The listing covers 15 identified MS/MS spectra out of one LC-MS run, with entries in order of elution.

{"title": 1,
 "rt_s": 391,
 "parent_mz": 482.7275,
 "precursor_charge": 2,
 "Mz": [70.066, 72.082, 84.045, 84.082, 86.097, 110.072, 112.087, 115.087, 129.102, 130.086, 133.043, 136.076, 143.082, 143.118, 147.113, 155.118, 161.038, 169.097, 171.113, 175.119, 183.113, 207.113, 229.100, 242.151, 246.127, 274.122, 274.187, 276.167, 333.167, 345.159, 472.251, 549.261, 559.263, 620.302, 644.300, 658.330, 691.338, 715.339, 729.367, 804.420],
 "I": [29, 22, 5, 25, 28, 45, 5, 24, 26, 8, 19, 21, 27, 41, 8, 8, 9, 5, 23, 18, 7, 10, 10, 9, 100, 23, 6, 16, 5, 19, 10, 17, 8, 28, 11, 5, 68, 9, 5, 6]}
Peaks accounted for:
m/z 175.119: y1
m/z 276.167: y2
m/z 549.261: y5
m/z 620.302: y6
m/z 691.338: y7
m/z 804.420: y8
m/z 274.122: b2
m/z 345.159: b3
m/z 133.043: a1
m/z 246.127: a2
m/z 115.087: internal AA-CO
m/z 143.082: internal AA
m/z 84.045: immonium E-H2O
m/z 86.097: immonium L/I
m/z 112.087: immonium R-NH3
Possible sequences:
  C[+57.0215]LAASGETR - confident
Precursor error: -4.1 ppm
Intensity explained: 53%
Source protein: TIGR02265 family protein (MXAN_7352, Q1CVW3)
Taxon: Myxococcus xanthus

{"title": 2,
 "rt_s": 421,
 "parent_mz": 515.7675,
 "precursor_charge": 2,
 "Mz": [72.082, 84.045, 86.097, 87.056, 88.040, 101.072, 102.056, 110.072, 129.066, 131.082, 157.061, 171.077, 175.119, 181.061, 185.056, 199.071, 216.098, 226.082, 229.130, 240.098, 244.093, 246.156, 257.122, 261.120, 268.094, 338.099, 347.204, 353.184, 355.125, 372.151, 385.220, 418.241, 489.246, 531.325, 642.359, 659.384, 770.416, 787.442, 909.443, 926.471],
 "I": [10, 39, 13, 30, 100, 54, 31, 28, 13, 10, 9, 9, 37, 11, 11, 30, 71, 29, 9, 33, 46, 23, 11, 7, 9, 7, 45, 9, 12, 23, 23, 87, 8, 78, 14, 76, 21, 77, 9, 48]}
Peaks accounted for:
m/z 175.119: y1
m/z 246.156: y2
m/z 347.204: y3
m/z 418.241: y4
m/z 531.325: y5
m/z 659.384: y6
m/z 787.442: y7
m/z 244.093: b2
m/z 372.151: b3
m/z 229.130: y2-NH3
m/z 642.359: y6-NH3
m/z 770.416: y7-NH3
m/z 385.220: y7-H2O 2+
m/z 226.082: b2-H2O
m/z 355.125: b3-NH3
m/z 87.056: a1
m/z 216.098: a2
m/z 84.045: immonium E-H2O
m/z 86.097: immonium L/I
m/z 101.072: immonium Q
m/z 102.056: immonium E
Possible sequences:
  NEQQLATAR - confident
Precursor error: +0.1 ppm
Intensity explained: 69%
Source protein: PspA/IM30 family protein (MXAN_5703, Q1D0I2)
Taxon: Myxococcus xanthus

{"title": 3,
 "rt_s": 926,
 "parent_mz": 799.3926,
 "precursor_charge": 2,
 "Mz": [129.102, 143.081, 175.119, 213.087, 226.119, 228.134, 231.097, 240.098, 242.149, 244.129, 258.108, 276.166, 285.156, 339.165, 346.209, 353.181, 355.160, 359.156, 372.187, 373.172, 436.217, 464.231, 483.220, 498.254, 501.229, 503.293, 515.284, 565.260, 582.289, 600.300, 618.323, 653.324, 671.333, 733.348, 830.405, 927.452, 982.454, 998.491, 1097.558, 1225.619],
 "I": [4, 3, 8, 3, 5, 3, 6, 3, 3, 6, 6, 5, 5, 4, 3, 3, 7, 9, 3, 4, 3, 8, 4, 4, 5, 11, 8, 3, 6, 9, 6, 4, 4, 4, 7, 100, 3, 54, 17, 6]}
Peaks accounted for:
m/z 175.119: y1
m/z 503.293: y4
m/z 618.323: y5
m/z 733.348: y6
m/z 830.405: y7
m/z 927.452: y8
m/z 464.231: y8 2+
m/z 998.491: y9
m/z 1097.558: y10
m/z 1225.619: y11
m/z 143.081: b2
m/z 244.129: b3
m/z 373.172: b4
m/z 501.229: b5
m/z 600.300: b6
m/z 671.333: b7
m/z 226.119: b3-H2O
m/z 355.160: b4-H2O
m/z 483.220: b5-H2O
m/z 582.289: b6-H2O
m/z 653.324: b7-H2O
m/z 213.087: internal PD
m/z 228.134: internal QV
m/z 231.097: internal TE
m/z 240.098: internal EQ-H2O
m/z 258.108: internal EQ
m/z 359.156: internal TEQ
Possible sequences:
  AATEQVAPPDDQTVR - confident
Precursor error: -2.3 ppm
Intensity explained: 85%
Source protein: Cephalosporin hydroxylase family protein (MXAN_4410, Q1D442)
Taxon: Myxococcus xanthus

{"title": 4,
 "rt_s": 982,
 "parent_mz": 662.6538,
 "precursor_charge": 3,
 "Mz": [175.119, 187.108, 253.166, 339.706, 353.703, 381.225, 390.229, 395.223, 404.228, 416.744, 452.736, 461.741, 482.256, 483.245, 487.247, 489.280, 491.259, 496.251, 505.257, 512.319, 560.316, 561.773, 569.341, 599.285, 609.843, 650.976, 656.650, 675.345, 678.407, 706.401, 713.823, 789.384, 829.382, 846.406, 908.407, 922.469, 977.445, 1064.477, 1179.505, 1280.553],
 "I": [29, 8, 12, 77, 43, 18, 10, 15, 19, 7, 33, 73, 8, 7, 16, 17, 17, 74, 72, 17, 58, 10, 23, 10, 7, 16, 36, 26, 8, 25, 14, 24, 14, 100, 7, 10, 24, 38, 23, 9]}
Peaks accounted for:
m/z 175.119: y1
m/z 489.280: y4
m/z 560.316: y5
m/z 675.345: y6
m/z 789.384: y7
m/z 846.406: y8
m/z 977.445: y9
m/z 1064.477: y10
m/z 1179.505: y11
m/z 1280.553: y12
m/z 512.319: b4
m/z 569.341: b5
m/z 706.401: b6
m/z 353.703: b6 2+
m/z 404.228: b7 2+
m/z 922.469: b8
m/z 461.741: b8 2+
m/z 505.257: b9 2+
m/z 599.285: b11 2+
m/z 713.823: b13 2+
m/z 829.382: y8-NH3
m/z 253.166: b2-NH3
m/z 395.223: b7-H2O 2+
m/z 452.736: b8-H2O 2+
m/z 496.251: b9-H2O 2+
m/z 561.773: b10-H2O 2+
m/z 678.407: a6
m/z 656.650: p-H2O 3+
Possible sequences:
  IRIEGHTDSMGNDASNLR - confident
Precursor error: +0.5 ppm
Intensity explained: 81%
Source protein: OmpA domain protein (MXAN_5194, Q1D1X6)
Taxon: Myxococcus xanthus

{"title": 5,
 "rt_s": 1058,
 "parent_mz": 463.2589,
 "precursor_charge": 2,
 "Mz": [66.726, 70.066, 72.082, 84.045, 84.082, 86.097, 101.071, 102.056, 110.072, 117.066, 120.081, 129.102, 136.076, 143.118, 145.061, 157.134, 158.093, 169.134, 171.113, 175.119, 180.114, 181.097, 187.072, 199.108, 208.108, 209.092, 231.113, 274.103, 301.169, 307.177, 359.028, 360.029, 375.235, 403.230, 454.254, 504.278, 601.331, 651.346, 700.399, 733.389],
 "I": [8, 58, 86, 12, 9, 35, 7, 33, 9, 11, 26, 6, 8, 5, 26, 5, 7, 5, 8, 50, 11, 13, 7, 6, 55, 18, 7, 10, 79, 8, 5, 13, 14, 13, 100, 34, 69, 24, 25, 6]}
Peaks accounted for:
m/z 175.119: y1
m/z 403.230: y3
m/z 504.278: y4
m/z 601.331: y5
m/z 301.169: y5 2+
m/z 700.399: y6
m/z 158.093: y1-NH3
m/z 208.108: b2-H2O
m/z 209.092: b2-NH3
m/z 307.177: b3-H2O
m/z 733.389: b7-H2O
m/z 101.071: a1
m/z 454.254: p-H2O 2+
m/z 171.113: internal PT-CO
m/z 181.097: internal PT-H2O
m/z 199.108: internal PT
m/z 70.066: immonium P
m/z 72.082: immonium V
m/z 84.045: immonium Q-NH3
m/z 86.097: immonium L/I
Possible sequences:
  QPVPTLDR - confident
Precursor error: +0.4 ppm
Intensity explained: 74%
Source protein: Transketolase (tkt, Q1CVV7)
Taxon: Myxococcus xanthus

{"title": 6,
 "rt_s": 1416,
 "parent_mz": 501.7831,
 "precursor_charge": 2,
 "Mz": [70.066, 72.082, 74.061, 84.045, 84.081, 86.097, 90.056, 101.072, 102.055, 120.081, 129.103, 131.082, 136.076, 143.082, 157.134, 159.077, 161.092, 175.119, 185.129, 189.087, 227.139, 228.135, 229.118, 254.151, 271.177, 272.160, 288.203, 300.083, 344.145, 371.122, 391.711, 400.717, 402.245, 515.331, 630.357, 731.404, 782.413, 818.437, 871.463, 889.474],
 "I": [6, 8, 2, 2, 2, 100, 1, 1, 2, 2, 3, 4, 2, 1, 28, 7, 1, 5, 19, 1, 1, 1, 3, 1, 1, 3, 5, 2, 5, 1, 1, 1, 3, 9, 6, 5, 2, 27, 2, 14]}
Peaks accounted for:
m/z 175.119: y1
m/z 288.203: y2
m/z 402.245: y3
m/z 515.331: y4
m/z 630.357: y5
m/z 731.404: y6
m/z 818.437: y7
m/z 889.474: y8
m/z 185.129: b2
m/z 272.160: b3
m/z 271.177: y2-NH3
m/z 400.717: y7-H2O 2+
m/z 871.463: y8-H2O
m/z 254.151: b3-H2O
m/z 157.134: a2
m/z 131.082: internal AS-CO
m/z 159.077: internal AS
m/z 161.092: internal ST-CO
m/z 189.087: internal ST
m/z 228.135: internal LN
m/z 229.118: internal DL
m/z 74.061: immonium T
m/z 86.097: immonium L/I
Possible sequences:
  IASTDLNLR - confident
Precursor error: +1.1 ppm
Intensity explained: 86%
Source protein: TonB family protein (MXAN_0856, Q1DE06)
Taxon: Myxococcus xanthus

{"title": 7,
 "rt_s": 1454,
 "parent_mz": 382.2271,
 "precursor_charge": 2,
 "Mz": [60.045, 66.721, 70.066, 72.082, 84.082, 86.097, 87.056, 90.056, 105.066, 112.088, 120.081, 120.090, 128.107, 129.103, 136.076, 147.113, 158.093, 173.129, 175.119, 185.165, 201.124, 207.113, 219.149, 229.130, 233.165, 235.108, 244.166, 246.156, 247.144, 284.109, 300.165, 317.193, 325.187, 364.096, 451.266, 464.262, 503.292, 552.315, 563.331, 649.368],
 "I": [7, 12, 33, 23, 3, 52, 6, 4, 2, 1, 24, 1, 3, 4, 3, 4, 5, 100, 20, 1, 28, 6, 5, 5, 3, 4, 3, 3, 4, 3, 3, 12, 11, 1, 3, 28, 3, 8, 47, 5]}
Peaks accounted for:
m/z 175.119: y1
m/z 246.156: y2
m/z 317.193: y3
m/z 464.262: y4
m/z 563.331: y5
m/z 201.124: b2
m/z 158.093: y1-NH3
m/z 229.130: y2-NH3
m/z 300.165: y3-NH3
m/z 60.045: a1
m/z 173.129: a2
m/z 219.149: internal VF-CO
m/z 247.144: internal VF
m/z 72.082: immonium V
m/z 86.097: immonium L/I
m/z 112.088: immonium R-NH3
m/z 120.081: immonium F
Possible sequences:
  SIVFAAR - confident
Precursor error: +1.1 ppm
Intensity explained: 74%
Source protein: Peptidase, S9C (Acylaminoacyl-peptidase) subfamily (MXAN_6601, Q1CY03)
Taxon: Myxococcus xanthus

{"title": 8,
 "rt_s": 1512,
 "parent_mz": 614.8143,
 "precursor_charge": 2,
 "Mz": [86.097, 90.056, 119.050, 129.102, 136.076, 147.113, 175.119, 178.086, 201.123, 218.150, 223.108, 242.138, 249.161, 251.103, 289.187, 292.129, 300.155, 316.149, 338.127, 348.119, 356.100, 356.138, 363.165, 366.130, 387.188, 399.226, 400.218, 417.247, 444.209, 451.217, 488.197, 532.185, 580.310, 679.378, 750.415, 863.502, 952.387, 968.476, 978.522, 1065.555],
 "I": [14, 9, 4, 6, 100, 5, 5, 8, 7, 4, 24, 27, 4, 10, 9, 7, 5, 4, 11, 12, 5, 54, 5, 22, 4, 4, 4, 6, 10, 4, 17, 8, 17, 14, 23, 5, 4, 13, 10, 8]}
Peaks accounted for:
m/z 147.113: y1
m/z 218.150: y2
m/z 289.187: y3
m/z 417.247: y4
m/z 580.310: y5
m/z 679.378: y6
m/z 750.415: y7
m/z 863.502: y8
m/z 978.522: y9
m/z 1065.555: y10
m/z 251.103: b2
m/z 366.130: b3
m/z 129.102: y1-H2O
m/z 201.123: y2-NH3
m/z 400.218: y4-NH3
m/z 348.119: b3-H2O
m/z 223.108: a2
m/z 292.129: internal YQ
m/z 300.155: internal DLA
m/z 316.149: internal SDL
m/z 363.165: internal YQA
m/z 387.188: internal SDLA
m/z 399.226: internal DLAV
m/z 86.097: immonium L/I
m/z 136.076: immonium Y
Possible sequences:
  YSDLAVYQAAK - confident
Precursor error: +0.4 ppm
Intensity explained: 65%
Source protein: Lipoprotein, BMP family (MXAN_5711, Q1D0H4)
Taxon: Myxococcus xanthus

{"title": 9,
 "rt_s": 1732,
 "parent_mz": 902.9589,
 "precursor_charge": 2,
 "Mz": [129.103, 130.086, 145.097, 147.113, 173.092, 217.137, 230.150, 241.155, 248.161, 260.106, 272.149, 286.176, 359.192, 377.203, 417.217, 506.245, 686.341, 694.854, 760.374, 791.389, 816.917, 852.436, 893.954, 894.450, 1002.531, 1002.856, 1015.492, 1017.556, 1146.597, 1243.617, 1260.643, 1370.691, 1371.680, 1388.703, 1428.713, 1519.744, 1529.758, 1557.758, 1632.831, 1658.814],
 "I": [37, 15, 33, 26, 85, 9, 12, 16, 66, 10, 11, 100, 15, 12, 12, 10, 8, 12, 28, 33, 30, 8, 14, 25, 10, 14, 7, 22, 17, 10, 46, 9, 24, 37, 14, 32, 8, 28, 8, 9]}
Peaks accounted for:
m/z 147.113: y1
m/z 248.161: y2
m/z 377.203: y3
m/z 506.245: y4
m/z 791.389: y6
m/z 1017.556: y8
m/z 1146.597: y9
m/z 1260.643: y10
m/z 1388.703: y11
m/z 694.854: y11 2+
m/z 1519.744: y12
m/z 760.374: y12 2+
m/z 1632.831: y13
m/z 816.917: y13 2+
m/z 852.436: y14 2+
m/z 173.092: b2
m/z 286.176: b3
m/z 417.217: b4
m/z 1428.713: b12
m/z 1557.758: b13
m/z 1658.814: b14
m/z 129.103: y1-H2O
m/z 130.086: y1-NH3
m/z 230.150: y2-H2O
m/z 359.192: y3-H2O
m/z 1243.617: y10-NH3
m/z 1370.691: y11-H2O
m/z 1371.680: y11-NH3
m/z 686.341: y11-NH3 2+
m/z 145.097: a2
m/z 1529.758: a13
m/z 893.954: p-H2O 2+
m/z 894.450: p-NH3 2+
m/z 260.106: internal MQ
Possible sequences:
  TALMQNELIREEETK - confident
Precursor error: -0.2 ppm
Intensity explained: 93%
Source protein: DUF1302 domain-containing protein (MXAN_2659, Q1D8Z5)
Taxon: Myxococcus xanthus

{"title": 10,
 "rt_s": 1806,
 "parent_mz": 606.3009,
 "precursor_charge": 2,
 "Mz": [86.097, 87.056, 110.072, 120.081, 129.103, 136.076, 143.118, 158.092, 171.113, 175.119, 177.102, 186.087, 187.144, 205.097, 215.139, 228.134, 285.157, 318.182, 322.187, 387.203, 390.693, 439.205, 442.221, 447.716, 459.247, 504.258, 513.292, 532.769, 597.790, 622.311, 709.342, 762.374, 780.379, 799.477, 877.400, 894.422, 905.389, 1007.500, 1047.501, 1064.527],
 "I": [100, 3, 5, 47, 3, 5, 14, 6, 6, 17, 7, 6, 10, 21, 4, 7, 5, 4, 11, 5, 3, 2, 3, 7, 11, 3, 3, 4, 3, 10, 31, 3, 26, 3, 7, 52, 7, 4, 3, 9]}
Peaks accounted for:
m/z 175.119: y1
m/z 322.187: y2
m/z 459.247: y3
m/z 622.311: y4
m/z 709.342: y5
m/z 780.379: y6
m/z 390.693: y6 2+
m/z 894.422: y7
m/z 447.716: y7 2+
m/z 1007.500: y8
m/z 504.258: y8 2+
m/z 1064.527: y9
m/z 532.769: y9 2+
m/z 205.097: b2
m/z 318.182: b3
m/z 158.092: y1-NH3
m/z 442.221: y3-NH3
m/z 762.374: y6-H2O
m/z 877.400: y7-NH3
m/z 439.205: y7-NH3 2+
m/z 1047.501: y9-NH3
m/z 177.102: a2
m/z 597.790: p-NH3 2+
m/z 143.118: internal GI-CO
m/z 171.113: internal GI
m/z 186.087: internal NA
m/z 228.134: internal IN
m/z 285.157: internal GIN
m/z 86.097: immonium L/I
m/z 87.056: immonium N
m/z 110.072: immonium H
m/z 120.081: immonium F
m/z 136.076: immonium Y
Possible sequences:
  FGINASYHFR - confident
Precursor error: -0.9 ppm
Intensity explained: 93%
Source protein: Outer membrane protein beta-barrel domain-containing protein (MXAN_7317, Q1CVZ3)
Taxon: Myxococcus xanthus

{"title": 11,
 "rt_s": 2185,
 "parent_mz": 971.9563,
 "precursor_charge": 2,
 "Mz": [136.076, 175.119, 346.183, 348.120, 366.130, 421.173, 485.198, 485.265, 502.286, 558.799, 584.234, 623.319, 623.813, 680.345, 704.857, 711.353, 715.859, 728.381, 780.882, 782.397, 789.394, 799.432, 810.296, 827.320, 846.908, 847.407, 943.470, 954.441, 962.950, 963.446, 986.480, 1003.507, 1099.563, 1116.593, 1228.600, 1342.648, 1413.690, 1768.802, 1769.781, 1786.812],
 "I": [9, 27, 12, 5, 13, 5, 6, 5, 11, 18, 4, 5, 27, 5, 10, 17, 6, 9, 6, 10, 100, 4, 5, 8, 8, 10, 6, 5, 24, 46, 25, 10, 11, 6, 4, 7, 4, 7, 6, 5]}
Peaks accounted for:
m/z 175.119: y1
m/z 346.183: y3
m/z 502.286: y4
m/z 728.381: y6
m/z 1003.507: y9
m/z 1116.593: y10
m/z 558.799: y10 2+
m/z 623.319: y11 2+
m/z 680.345: y12 2+
m/z 715.859: y13 2+
m/z 789.394: y14 2+
m/z 846.908: y15 2+
m/z 366.130: b3
m/z 584.234: b5
m/z 827.320: b7
m/z 1768.802: b16
m/z 711.353: y6-NH3
m/z 782.397: y7-NH3
m/z 986.480: y9-NH3
m/z 1099.563: y10-NH3
m/z 1228.600: y11-NH3
m/z 1342.648: y12-NH3
m/z 1413.690: y13-NH3
m/z 780.882: y14-NH3 2+
m/z 348.120: b3-H2O
m/z 810.296: b7-NH3
m/z 962.950: p-H2O 2+
m/z 963.446: p-NH3 2+
m/z 421.173: internal SDFA
m/z 136.076: immonium Y
m/z 847.407: y15 2+ 13C
Possible sequences:
  YSDFANEIGFAPERGNR - confident
Precursor error: +0.6 ppm
Intensity explained: 86%
Source protein: Type IV major pilin protein PilA (pilA, Q59589)
Taxon: Myxococcus xanthus

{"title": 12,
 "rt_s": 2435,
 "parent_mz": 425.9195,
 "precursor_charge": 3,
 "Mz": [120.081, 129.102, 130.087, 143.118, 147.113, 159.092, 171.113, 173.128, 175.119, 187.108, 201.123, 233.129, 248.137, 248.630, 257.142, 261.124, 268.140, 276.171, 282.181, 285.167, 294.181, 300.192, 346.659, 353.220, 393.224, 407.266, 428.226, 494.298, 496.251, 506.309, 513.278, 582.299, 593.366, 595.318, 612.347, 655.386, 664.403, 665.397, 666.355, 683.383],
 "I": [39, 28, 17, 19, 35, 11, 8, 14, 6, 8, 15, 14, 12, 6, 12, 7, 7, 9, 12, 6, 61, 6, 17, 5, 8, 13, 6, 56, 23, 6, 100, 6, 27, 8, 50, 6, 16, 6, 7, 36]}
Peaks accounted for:
m/z 147.113: y1
m/z 294.181: y2
m/z 407.266: y3
m/z 494.298: y4
m/z 593.366: y5
m/z 664.403: y6
m/z 285.167: b2
m/z 513.278: b4
m/z 257.142: b4 2+
m/z 612.347: b5
m/z 683.383: b6
m/z 129.102: y1-H2O
m/z 130.087: y1-NH3
m/z 276.171: y2-H2O
m/z 268.140: b2-NH3
m/z 496.251: b4-NH3
m/z 248.137: b4-H2O 2+
m/z 248.630: b4-NH3 2+
m/z 595.318: b5-NH3
m/z 666.355: b6-NH3
m/z 655.386: a6
m/z 143.118: internal VA-CO
m/z 171.113: internal VA
m/z 173.128: internal SL-CO
m/z 187.108: internal VS
m/z 201.123: internal SL
m/z 282.181: internal VSL-H2O
m/z 300.192: internal VSL
m/z 120.081: immonium F
Possible sequences:
  QRLDVAVSLFK - confident
Precursor error: +1.6 ppm
Intensity explained: 88%
Source protein: Tetratricopeptide repeat protein (MXAN_2541, Q1D9B3)
Taxon: Myxococcus xanthus

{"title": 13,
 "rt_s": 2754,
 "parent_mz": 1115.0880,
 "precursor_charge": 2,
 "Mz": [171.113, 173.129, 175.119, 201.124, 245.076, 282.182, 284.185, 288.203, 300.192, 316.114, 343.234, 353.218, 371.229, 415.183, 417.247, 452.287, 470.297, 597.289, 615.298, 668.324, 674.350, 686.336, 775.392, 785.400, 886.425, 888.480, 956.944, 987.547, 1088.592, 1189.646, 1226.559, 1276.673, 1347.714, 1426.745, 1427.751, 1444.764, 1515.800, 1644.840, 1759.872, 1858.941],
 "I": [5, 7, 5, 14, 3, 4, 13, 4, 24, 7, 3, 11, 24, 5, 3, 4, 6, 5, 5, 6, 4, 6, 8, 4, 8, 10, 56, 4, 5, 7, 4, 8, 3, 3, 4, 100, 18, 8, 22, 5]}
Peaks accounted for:
m/z 175.119: y1
m/z 288.203: y2
m/z 417.247: y3
m/z 674.350: y5
m/z 775.392: y6
m/z 888.480: y7
m/z 987.547: y8
m/z 1088.592: y9
m/z 1189.646: y10
m/z 1276.673: y11
m/z 1347.714: y12
m/z 1444.764: y13
m/z 1515.800: y14
m/z 1644.840: y15
m/z 1759.872: y16
m/z 1858.941: y17
m/z 201.124: b2
m/z 300.192: b3
m/z 371.229: b4
m/z 470.297: b5
m/z 785.400: b8
m/z 1426.745: y13-H2O
m/z 282.182: b3-H2O
m/z 353.218: b4-H2O
m/z 452.287: b5-H2O
m/z 173.129: a2
m/z 343.234: a4
m/z 171.113: internal VA
m/z 245.076: internal DE
m/z 316.114: internal DEA
m/z 415.183: internal AVDE
m/z 1427.751: y13-H2O 13C
Possible sequences:
  SLVAVDEAPASTTVLTQEELR - confident
Precursor error: +3.5 ppm
Intensity explained: 77%
Source protein: TonB-dependent receptor (MXAN_0518, Q1DEY6)
Taxon: Myxococcus xanthus

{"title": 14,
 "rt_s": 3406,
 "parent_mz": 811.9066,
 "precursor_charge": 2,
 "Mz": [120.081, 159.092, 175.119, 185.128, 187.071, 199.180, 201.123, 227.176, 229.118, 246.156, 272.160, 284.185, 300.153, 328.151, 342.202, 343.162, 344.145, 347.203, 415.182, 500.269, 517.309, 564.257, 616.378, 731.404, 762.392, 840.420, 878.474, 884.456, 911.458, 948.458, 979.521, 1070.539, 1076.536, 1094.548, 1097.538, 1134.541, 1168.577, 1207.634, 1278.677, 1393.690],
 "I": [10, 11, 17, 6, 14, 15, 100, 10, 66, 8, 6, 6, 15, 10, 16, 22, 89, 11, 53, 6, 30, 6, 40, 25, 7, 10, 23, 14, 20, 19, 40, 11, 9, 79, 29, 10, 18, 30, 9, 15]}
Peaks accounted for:
m/z 175.119: y1
m/z 564.257: y4
m/z 762.392: y6
m/z 948.458: y8
m/z 1134.541: y9
m/z 227.176: b2
m/z 342.202: b3
m/z 884.456: y8-CH4SO
m/z 1070.539: y9-CH4SO
m/z 199.180: a2
m/z 120.081: immonium F
m/z 159.092: immonium W
Possible sequences:
  ILDFWGEVVQM[+15.9949]NR - fairly confident
Precursor error: +3.9 ppm
Intensity explained: 16%
Source protein: Patatin-like phospholipase family protein (MXAN_4295, Q1D4F3)
Taxon: Myxococcus xanthus
Another precursor seems to contribute: DIDALDTFDVGLTAR, charge 2, m/z 811.41; its peaks: b2 229.118, y2 246.156, b3 344.145, y3 347.203, b4 415.182, y5 517.309, y6 616.378, y7 731.404, y8 878.474, y9 979.521, y10 1094.548, y11 1207.634, y12 1278.677, y13 1393.690

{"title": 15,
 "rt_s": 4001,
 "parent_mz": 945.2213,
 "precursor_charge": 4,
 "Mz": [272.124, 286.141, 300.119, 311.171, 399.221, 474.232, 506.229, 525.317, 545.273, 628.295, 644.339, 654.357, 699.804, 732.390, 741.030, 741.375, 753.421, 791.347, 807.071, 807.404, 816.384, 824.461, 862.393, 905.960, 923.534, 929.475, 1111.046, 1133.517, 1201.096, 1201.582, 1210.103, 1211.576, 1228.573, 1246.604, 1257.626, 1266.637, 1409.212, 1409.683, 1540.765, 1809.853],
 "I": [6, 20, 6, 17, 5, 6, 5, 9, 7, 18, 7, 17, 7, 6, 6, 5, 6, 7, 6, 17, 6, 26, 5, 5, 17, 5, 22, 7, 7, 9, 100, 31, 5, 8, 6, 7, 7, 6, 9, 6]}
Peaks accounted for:
m/z 525.317: y5
m/z 654.357: y6
m/z 753.421: y7
m/z 824.461: y8
m/z 923.534: y9
m/z 1540.765: y15
m/z 1111.046: y21 2+
m/z 741.030: y21 3+
m/z 1210.103: y23 2+
m/z 807.071: y23 3+
m/z 1266.637: y24 2+
m/z 1409.212: y27 2+
m/z 628.295: b6
m/z 791.347: b7
m/z 862.393: b8
m/z 1133.517: b11
m/z 1246.604: b12
m/z 1201.096: y23-H2O 2+
m/z 1201.582: y23-NH3 2+
m/z 1257.626: y24-H2O 2+
m/z 300.119: b3-H2O
m/z 1228.573: b12-H2O
m/z 272.124: internal VGD
m/z 286.141: internal GDI
m/z 311.171: internal PNV
m/z 399.221: internal GDII
m/z 474.232: internal PNVY
m/z 545.273: internal PNVYA
m/z 644.339: internal PNVYAV
m/z 807.404: y23 3+ 13C
Possible sequences:
  TSEPNVYAVGDIIPTPMLAHMASAEC[+57.0215]VVAVEHIAGK - fairly confident
Precursor error: -0.4 ppm
Intensity explained: 82%
Source protein: Dihydrolipoyl dehydrogenase (lpdA, Q1D4M9)
Taxon: Myxococcus xanthus

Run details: This one is from Myxococcus xanthus DK 1622. Conditions of this sample: strain: DK1622 derivative. Protease: trypsin. Instrument of acquisition: Q Exactive.